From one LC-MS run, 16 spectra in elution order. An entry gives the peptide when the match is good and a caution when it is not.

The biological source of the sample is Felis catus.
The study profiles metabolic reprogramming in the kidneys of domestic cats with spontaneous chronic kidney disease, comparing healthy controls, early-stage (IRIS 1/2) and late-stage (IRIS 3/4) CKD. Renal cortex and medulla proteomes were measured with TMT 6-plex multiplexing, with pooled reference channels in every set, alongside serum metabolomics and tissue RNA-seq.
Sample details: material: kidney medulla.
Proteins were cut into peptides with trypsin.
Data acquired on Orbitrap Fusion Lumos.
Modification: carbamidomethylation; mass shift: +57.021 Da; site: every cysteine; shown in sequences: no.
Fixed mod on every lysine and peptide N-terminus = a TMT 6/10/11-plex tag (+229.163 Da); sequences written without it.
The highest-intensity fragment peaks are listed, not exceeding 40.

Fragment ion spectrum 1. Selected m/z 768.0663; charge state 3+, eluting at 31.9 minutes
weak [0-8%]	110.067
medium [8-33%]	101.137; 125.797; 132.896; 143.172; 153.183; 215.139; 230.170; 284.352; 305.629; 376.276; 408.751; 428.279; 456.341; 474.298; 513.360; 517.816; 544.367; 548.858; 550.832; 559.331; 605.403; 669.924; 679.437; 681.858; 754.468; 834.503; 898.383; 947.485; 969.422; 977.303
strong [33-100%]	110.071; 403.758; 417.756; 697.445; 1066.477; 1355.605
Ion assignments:
| m/z | ion |
|---|---|
| 110.071 | imm(H) |
| 230.170 | intact tag |
| 408.751 | b(6)-H2O²⁺ |
| 417.756 | b(6)²⁺ |
| 456.341 | b(2) |
| 474.298 | b(7)²⁺ |
| 513.360 | b(3) |
| 517.816 | b(8)²⁺ |
| 559.331 | b(9)-H2O²⁺ |
| 679.437 | b(5)-H2O |
| 697.445 | b(5) |
| 834.503 | b(6) |
| 898.383 | y(9) |
| 969.422 | y(10) |
| 1066.477 | y(11) |
| 1355.605 | y(14) |
Peptide call: LLGPSHISTTPASSSNSSSSR
Confidence in the match: 0.90

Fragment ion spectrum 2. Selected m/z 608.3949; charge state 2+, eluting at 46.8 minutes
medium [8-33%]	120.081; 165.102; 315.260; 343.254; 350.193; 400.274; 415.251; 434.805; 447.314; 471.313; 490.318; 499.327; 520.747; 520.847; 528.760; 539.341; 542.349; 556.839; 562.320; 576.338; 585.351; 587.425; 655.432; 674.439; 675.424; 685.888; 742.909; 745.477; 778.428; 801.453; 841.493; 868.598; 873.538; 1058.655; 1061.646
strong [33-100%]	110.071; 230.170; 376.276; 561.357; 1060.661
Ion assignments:
| m/z | ion |
|---|---|
| 230.170 | intact tag |
| 315.260 | a(1) |
| 343.254 | b(1) |
| 376.276 | y(1) |
| 471.313 | b(2) |
| 490.318 | y(2) |
| 542.349 | b(3) |
| 561.357 | y(3) |
| 655.432 | b(4) |
| 674.439 | y(4) |
| 745.477 | y(5) |
| 873.538 | y(6) |
Peptide call: IQAIANK
Confidence in the match: 0.99

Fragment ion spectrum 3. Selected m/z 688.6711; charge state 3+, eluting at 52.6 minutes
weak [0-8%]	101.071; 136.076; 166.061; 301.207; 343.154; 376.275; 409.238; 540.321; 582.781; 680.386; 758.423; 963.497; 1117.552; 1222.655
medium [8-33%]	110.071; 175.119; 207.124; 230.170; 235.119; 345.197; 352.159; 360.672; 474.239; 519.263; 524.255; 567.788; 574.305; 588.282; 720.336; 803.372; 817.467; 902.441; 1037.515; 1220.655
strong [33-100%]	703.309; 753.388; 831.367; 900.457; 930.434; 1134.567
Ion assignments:
| m/z | ion |
|---|---|
| 101.071 | imm(Q) |
| 110.071 | imm(H) |
| 136.076 | imm(Y) |
| 175.119 | y(1) |
| 207.124 | int PH-CO |
| 230.170 | intact tag |
| 235.119 | int PH |
| 345.197 | b(1) |
| 474.239 | b(2) |
| 519.263 | y(8)²⁺ |
| 567.788 | y(9)²⁺ |
| 582.781 | b(8)²⁺ |
| 588.282 | b(3) |
| 703.309 | b(4) |
| 753.388 | y(6) |
| 803.372 | a(5) |
| 831.367 | b(5) |
| 900.457 | y(7) |
| 902.441 | a(6) |
| 930.434 | b(6) |
| 1037.515 | y(8) |
| 1117.552 | y(9)-NH3 |
| 1134.567 | y(9) |
Peptide call: DENDQVPHFSQSIYR
Confidence in the match: 0.99

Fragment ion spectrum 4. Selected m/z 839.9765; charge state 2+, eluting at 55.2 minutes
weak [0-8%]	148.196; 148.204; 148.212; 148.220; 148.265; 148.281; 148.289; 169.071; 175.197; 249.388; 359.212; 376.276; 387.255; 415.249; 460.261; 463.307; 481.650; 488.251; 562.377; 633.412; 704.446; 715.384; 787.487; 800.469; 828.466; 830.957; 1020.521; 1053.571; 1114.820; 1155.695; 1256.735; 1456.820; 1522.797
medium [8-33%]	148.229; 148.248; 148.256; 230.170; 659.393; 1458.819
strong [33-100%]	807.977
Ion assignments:
| m/z | ion |
|---|---|
| 230.170 | intact tag |
| 359.212 | b(1) |
| 376.276 | y(1) |
| 460.261 | b(2) |
| 463.307 | y(2) |
| 562.377 | y(3) |
| 633.412 | y(4) |
| 704.446 | y(5) |
| 715.384 | b(5) |
| 787.487 | y(6)-CH4SO |
| 800.469 | a(6) |
| 807.977 | parent-CH4SO²⁺ |
| 828.466 | b(6) |
| 1053.571 | b(9)-CH4SO |
| 1155.695 | y(10)-CH4SO |
| 1256.735 | y(11)-CH4SO |
Peptide call: ETGPTLM[Oxidation]AAVSK
Confidence in the match: 0.99

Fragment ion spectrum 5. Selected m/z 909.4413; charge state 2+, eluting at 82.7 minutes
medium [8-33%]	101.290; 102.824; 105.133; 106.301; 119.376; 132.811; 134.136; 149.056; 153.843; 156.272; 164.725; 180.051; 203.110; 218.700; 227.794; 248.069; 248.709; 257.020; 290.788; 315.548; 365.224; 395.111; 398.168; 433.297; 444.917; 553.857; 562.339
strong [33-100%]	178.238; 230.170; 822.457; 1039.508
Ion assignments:
| m/z | ion |
|---|---|
| 230.170 | intact tag |
| 1039.508 | b(7) |
Peptide call: CQFGGM[Oxidation]LNGSLEIF
Confidence in the match: 0.60

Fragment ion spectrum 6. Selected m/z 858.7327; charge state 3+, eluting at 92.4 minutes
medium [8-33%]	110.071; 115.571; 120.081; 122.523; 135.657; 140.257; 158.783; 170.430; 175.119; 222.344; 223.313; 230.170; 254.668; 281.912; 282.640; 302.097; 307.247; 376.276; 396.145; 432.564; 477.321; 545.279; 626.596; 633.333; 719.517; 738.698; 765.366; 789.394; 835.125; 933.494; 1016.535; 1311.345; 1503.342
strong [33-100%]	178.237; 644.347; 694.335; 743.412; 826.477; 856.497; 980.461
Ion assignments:
| m/z | ion |
|---|---|
| 175.119 | y(1) |
| 230.170 | intact tag |
| 545.279 | b(3) |
| 644.347 | b(4) |
| 694.335 | y(5) |
| 743.412 | b(5) |
| 765.366 | y(6) |
| 856.497 | b(6) |
| 980.461 | y(8) |
| 1016.535 | b(7) |
Peptide call: DAEVVLCGGTESM[Oxidation]SQAPYCVR
Confidence in the match: 0.90

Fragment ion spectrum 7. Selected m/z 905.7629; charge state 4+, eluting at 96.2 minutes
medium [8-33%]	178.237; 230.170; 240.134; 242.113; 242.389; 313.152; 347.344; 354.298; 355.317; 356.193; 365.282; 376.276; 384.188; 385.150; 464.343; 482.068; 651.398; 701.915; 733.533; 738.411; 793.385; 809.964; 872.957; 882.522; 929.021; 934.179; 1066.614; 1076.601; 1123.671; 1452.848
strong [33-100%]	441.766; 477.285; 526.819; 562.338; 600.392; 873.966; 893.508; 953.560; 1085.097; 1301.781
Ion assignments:
| m/z | ion |
|---|---|
| 230.170 | intact tag |
| 240.134 | int AAP |
| 242.113 | int PGS |
| 313.152 | int APGS |
| 376.276 | y(1) |
| 384.188 | int PGSAA |
| 600.392 | b(4) |
| 651.398 | y(8)²⁺ |
| 701.915 | y(9)²⁺ |
| 733.533 | y(2) |
| 882.522 | b(8) |
| 893.508 | y(14)²⁺ |
| 929.021 | y(15)²⁺ |
| 953.560 | b(9) |
| 1085.097 | y(19)²⁺ |
| 1123.671 | b(11) |
| 1301.781 | y(8) |
Peptide call: LASVPAGGAVAVSAAPGSAAPAAGSTPAAAEEKK
Confidence in the match: 0.90

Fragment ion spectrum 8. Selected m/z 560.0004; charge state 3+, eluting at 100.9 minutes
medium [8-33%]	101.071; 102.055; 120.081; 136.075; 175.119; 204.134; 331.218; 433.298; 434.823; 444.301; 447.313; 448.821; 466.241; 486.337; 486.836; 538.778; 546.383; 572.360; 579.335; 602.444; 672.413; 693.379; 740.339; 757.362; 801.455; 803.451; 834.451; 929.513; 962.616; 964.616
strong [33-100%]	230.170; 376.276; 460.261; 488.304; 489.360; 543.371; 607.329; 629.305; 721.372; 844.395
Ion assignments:
| m/z | ion |
|---|---|
| 101.071 | imm(Q) |
| 102.055 | imm(E) |
| 230.170 | intact tag |
| 331.218 | b(1) |
| 376.276 | y(1) |
| 444.301 | b(2) |
| 489.360 | y(2) |
| 543.371 | b(3) |
| 602.444 | y(3) |
| 672.413 | b(4) |
| 801.455 | b(5) |
| 929.513 | b(6) |
Peptide call: TIVEEQM[Oxidation]ILK
Confidence in the match: 0.99

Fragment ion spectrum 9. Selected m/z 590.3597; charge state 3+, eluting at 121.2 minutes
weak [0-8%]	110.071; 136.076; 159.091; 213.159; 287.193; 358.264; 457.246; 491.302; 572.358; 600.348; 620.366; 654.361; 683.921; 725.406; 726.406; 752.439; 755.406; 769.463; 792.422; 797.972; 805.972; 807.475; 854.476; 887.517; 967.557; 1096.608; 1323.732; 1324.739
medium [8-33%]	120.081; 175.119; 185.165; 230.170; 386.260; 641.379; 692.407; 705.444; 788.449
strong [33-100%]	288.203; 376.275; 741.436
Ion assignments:
| m/z | ion |
|---|---|
| 120.081 | imm(F) |
| 175.119 | y(1) |
| 185.165 | int VL-CO |
| 213.159 | int VL |
| 230.170 | intact tag |
| 287.193 | b(1) |
| 288.203 | y(2) |
| 358.264 | a(2) |
| 386.260 | b(2) |
| 641.379 | b(5) |
| 683.921 | b(11)²⁺ |
| 692.407 | y(12)²⁺ |
| 741.436 | b(12)²⁺ |
| 752.439 | y(6)-NH3 |
| 769.463 | y(6) |
| 788.449 | b(6) |
| 797.972 | b(13)²⁺ |
| 887.517 | b(7) |
Peptide call: GVPTGFVLPIRDIR
Confidence in the match: 0.99

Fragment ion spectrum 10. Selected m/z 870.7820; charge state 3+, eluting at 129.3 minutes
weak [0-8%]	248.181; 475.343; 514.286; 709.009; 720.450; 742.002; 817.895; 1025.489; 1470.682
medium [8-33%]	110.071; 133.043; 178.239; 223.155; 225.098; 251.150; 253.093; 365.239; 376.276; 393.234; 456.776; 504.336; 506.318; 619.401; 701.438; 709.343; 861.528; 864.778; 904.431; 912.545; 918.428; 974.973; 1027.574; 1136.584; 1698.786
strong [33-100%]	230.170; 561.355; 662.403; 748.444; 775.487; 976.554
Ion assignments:
| m/z | ion |
|---|---|
| 110.071 | imm(H) |
| 133.043 | imm(C(cam)) |
| 223.155 | int HL-CO |
| 225.098 | int DH-CO |
| 230.170 | intact tag |
| 251.150 | int HL |
| 253.093 | int DH |
| 365.239 | a(1) |
| 376.276 | y(1) |
| 393.234 | b(1) |
| 456.776 | y(6)²⁺ |
| 504.336 | y(2) |
| 506.318 | b(2) |
| 514.286 | y(7)²⁺ |
| 561.355 | y(3) |
| 619.401 | b(3) |
| 662.403 | y(4) |
| 720.450 | a(4) |
| 748.444 | b(4) |
| 775.487 | y(5) |
| 817.895 | y(12)²⁺ |
| 861.528 | b(5) |
| 864.778 | parent-H2O³⁺ |
| 912.545 | y(6) |
| 918.428 | b(13)²⁺ |
| 974.973 | b(14)²⁺ |
| 976.554 | b(6) |
| 1025.489 | b(15)²⁺ |
| 1027.574 | y(7) |
| 1136.584 | b(7) |
| 1470.682 | b(10) |
| 1698.786 | b(12) |
Peptide call: YILELDCCSSLDHLTGQK
Confidence in the match: 0.99

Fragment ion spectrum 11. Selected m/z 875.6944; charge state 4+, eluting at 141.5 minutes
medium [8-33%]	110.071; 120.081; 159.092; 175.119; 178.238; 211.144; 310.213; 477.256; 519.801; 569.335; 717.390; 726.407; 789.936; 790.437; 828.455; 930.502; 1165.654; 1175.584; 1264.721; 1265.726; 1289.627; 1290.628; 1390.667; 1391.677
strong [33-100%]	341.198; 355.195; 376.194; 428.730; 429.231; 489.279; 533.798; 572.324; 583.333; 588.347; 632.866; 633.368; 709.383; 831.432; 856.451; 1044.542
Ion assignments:
| m/z | ion |
|---|---|
| 110.071 | imm(H) |
| 120.081 | imm(F) |
| 159.092 | imm(W) |
| 175.119 | y(1) |
| 211.144 | int PL |
| 310.213 | int PLV |
| 355.195 | b(4)²⁺ |
| 376.194 | y(3) |
| 428.730 | b(5)²⁺ |
| 429.231 | int EVIS |
| 477.256 | b(6)²⁺ |
| 489.279 | y(4) |
| 533.798 | b(7)²⁺ |
| 572.324 | b(3) |
| 583.333 | b(8)²⁺ |
| 588.347 | y(5) |
| 632.866 | b(9)²⁺ |
| 633.368 | b(9)²⁺+i |
| 709.383 | b(4) |
| 717.390 | y(6) |
| 789.936 | b(11)²⁺ |
| 828.455 | a(5) |
| 831.432 | y(7) |
| 856.451 | b(5) |
| 930.502 | y(8) |
| 1044.542 | y(9) |
| 1165.654 | b(8) |
| 1175.584 | y(10) |
| 1264.721 | b(9) |
| 1265.726 | b(9)+i |
| 1289.627 | y(11) |
| 1290.628 | y(11)+i |
| 1390.667 | y(12) |
| 1391.677 | y(12)+i |
Peptide call: LNDHFPLVVWQTGSGTQTNMNVNEVISNR
Confidence in the match: 0.99

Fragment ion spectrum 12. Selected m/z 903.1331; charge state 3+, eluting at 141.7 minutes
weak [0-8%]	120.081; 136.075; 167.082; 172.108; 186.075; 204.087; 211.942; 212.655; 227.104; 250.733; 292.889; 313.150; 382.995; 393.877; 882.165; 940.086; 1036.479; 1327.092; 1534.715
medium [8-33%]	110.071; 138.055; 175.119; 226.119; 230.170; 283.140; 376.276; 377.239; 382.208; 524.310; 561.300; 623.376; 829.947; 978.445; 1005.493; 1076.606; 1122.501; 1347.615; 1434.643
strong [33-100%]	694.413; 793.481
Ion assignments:
| m/z | ion |
|---|---|
| 120.081 | imm(F) |
| 175.119 | y(1) |
| 226.119 | int PQ |
| 230.170 | intact tag |
| 283.140 | int PGQ |
| 313.150 | int SPQ |
| 377.239 | b(1) |
| 382.208 | int VPGQ |
| 524.310 | b(2) |
| 561.300 | y(5) |
| 623.376 | b(3) |
| 694.413 | b(4) |
| 793.481 | b(5) |
| 978.445 | y(10) |
| 1122.501 | y(12) |
| 1347.615 | y(14) |
| 1434.643 | y(15) |
Peptide call: FFVAVPGQVVSPQSGSGGTDLTGDR
Confidence in the match: 0.90

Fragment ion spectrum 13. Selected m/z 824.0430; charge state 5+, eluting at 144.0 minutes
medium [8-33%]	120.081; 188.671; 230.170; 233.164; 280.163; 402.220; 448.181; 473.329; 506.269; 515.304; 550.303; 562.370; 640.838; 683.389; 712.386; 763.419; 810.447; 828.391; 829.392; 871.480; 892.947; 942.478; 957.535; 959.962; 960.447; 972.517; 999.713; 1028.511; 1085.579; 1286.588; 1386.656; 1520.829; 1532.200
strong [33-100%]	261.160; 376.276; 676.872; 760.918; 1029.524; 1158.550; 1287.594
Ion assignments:
| m/z | ion |
|---|---|
| 230.170 | intact tag |
| 376.276 | y(1) |
| 402.220 | b(2) |
| 515.304 | b(3) |
| 562.370 | y(3) |
| 676.872 | y(10)²⁺ |
| 683.389 | b(5) |
| 712.386 | y(11)²⁺ |
| 760.918 | y(12)²⁺ |
| 810.447 | y(13)²⁺ |
| 871.480 | b(7) |
| 957.535 | y(6) |
| 972.517 | b(8) |
| 1029.524 | b(9) |
| 1085.579 | y(7) |
| 1520.829 | y(12) |
Peptide call: GDIPASTTGPTAAAQIISAAGDTLSVPAPAVQHEESVK
Confidence in the match: 0.90

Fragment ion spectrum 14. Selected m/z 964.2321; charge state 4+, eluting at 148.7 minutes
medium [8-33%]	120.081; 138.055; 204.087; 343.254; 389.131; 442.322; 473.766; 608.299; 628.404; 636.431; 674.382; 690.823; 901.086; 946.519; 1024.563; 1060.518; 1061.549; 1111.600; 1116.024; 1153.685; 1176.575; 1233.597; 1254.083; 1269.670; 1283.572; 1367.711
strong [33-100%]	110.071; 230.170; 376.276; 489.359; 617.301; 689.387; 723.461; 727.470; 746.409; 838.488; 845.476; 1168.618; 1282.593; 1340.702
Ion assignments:
| m/z | ion |
|---|---|
| 110.071 | imm(H) |
| 120.081 | imm(F) |
| 230.170 | intact tag |
| 343.254 | b(1) |
| 442.322 | b(2) |
| 628.404 | b(3) |
| 674.382 | b(10)²⁺ |
| 727.470 | b(4) |
| 901.086 | y(25)³⁺ |
| 1060.518 | y(10) |
| 1116.024 | y(21)²⁺ |
| 1153.685 | b(8) |
| 1254.083 | y(23)²⁺ |
| 1282.593 | y(24)²⁺ |
Peptide call: LVWVPSELHGFEAAALRDEGEEEAEVELAESGR
Confidence in the match: 0.90

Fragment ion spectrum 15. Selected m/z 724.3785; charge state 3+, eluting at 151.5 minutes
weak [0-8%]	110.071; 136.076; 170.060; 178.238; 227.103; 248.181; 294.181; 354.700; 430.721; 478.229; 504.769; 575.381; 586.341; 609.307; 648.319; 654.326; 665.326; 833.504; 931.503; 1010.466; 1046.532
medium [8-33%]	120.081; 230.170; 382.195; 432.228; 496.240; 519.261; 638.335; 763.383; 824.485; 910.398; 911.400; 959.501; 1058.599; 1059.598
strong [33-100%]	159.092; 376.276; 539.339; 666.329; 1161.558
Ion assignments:
| m/z | ion |
|---|---|
| 120.081 | imm(F) |
| 136.076 | imm(Y) |
| 159.092 | imm(W) |
| 230.170 | intact tag |
| 294.181 | int PPV |
| 354.700 | y(3)-NH3²⁺ |
| 376.276 | y(1) |
| 432.228 | b(2) |
| 496.240 | int PPVSD |
| 519.261 | b(3) |
| 539.339 | y(2) |
| 638.335 | a(4) |
| 648.319 | b(4)-H2O |
| 666.329 | b(4) |
| 763.383 | b(5) |
| 824.485 | y(4) |
| 931.503 | a(7) |
| 959.501 | b(7) |
| 1046.532 | b(8) |
| 1161.558 | b(9) |
Peptide call: SDSFPPVSDWVWYK
Confidence in the match: 0.99

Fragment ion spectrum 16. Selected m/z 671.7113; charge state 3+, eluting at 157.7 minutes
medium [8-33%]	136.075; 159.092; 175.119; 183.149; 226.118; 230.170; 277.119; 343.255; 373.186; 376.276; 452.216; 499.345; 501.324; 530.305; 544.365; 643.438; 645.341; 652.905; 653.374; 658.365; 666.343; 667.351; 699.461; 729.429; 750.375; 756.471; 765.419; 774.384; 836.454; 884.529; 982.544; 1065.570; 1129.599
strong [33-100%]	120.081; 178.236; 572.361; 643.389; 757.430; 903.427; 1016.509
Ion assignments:
| m/z | ion |
|---|---|
| 175.119 | y(1) |
| 230.170 | intact tag |
| 530.305 | y(6) |
| 643.389 | y(7) |
| 645.341 | b(5) |
| 756.471 | y(8) |
| 774.384 | b(6) |
| 884.529 | y(9) |
| 903.427 | b(7) |
| 1016.509 | b(8) |
| 1129.599 | b(9) |
Peptide call: AGASEEELLQIIGAAVGR
Confidence in the match: 0.99